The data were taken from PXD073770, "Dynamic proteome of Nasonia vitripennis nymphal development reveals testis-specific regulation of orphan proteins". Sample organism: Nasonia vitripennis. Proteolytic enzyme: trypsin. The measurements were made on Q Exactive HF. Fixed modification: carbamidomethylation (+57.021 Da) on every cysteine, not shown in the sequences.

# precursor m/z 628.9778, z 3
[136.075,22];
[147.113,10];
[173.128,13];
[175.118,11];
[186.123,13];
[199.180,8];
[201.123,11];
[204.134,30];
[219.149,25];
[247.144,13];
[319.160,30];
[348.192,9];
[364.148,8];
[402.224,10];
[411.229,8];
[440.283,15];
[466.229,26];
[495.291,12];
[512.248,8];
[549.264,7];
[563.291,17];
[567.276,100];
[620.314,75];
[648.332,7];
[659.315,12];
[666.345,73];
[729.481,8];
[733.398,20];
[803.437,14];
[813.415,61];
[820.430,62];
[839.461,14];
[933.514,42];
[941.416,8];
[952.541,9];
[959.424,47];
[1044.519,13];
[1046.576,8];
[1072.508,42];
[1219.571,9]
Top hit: KYGYFADGGLFVTFDGK - confident, 99%
Calculated monoisotopic mass: 1883.9094 Da | Precursor mass error: +1.2 ppm | Intensity explained: 64% | Bonds covered: 10 of 16
Peak assignments: immonium Y (136.075), y1 (147.113), int(VT-CO) (173.128), y2-H2O (186.123), int(VT) (201.123), y2 (204.134), int(FV-CO) (219.149), int(FV) (247.144), y3 (319.160), int(FVT) (348.192), int(TFD) (364.148), y4 (466.229), b4 (512.248), y5-H2O (549.264), y5 (567.276), y6-H2O (648.332), b5 (659.315), y6 (666.345), y7 (813.415), b9-H2O (941.416), b9 (959.424), a10 (1044.519), b10 (1072.508), b11 (1219.571)